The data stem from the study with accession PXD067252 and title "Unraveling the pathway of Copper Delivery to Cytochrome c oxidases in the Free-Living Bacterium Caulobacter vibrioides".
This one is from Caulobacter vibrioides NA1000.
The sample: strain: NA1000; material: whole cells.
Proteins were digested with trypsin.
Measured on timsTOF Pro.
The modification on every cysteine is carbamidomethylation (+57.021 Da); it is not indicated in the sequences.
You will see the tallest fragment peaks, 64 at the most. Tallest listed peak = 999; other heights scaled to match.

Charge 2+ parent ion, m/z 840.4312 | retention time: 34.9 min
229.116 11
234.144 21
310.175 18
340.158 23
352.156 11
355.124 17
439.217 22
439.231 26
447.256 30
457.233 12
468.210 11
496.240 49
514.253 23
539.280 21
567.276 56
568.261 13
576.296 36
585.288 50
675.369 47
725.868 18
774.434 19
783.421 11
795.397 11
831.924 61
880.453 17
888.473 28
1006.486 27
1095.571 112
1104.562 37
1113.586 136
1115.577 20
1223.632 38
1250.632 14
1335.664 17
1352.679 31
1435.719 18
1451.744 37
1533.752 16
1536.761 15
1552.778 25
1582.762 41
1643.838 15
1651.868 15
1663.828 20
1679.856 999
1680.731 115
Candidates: unknown